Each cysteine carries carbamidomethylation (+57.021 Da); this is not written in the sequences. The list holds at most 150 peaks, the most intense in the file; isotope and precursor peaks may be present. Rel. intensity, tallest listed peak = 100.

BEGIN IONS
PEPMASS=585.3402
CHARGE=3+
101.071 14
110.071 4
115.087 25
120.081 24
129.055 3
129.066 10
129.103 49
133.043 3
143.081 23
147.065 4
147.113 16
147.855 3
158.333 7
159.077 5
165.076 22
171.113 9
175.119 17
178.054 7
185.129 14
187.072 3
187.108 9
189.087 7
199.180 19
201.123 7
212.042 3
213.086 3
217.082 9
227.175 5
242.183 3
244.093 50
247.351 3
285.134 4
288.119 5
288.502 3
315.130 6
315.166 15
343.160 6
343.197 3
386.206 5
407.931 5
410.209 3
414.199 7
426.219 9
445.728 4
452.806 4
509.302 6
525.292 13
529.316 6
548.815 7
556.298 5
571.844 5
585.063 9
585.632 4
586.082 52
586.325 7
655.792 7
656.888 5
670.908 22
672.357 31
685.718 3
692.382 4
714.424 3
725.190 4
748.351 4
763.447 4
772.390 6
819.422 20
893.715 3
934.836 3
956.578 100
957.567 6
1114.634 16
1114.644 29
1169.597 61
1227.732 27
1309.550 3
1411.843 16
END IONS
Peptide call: GADVALIGTPDGVKTIVK - 99%
Mass error: +0.1 ppm | Matched intensity: 39% | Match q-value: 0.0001
Peak labels:
101.071 → a2+
129.066 → b2+
129.103 → y1-H2O+
147.113 → y1+
244.093 → b3+
315.166 → a4+
343.160 → b4+
414.199 → b5+
529.316 → y10++
548.815 → y11-H2O++
670.908 → y13++
956.578 → y9+
1114.644 → y11+
1227.732 → y12+
1411.843 → y14+

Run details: The sample derives from Escherichia coli. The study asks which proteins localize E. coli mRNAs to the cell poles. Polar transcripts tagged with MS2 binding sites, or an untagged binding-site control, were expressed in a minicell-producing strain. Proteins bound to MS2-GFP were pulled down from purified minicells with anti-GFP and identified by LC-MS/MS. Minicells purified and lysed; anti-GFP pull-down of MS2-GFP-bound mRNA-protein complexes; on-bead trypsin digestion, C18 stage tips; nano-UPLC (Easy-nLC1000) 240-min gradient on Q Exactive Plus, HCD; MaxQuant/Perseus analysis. Conditions of this sample: strain: chi1488 (minicell-producing); material: minicells (cell poles); extract: anti-GFP pull-down of MS2-GFP-bound RNA, on-bead tryptic digest. enzyme=trypsin. MS instrument: Q Exactive Plus. Where isotope peaks gave a fragment's charge, it was converted to its singly charged m/z.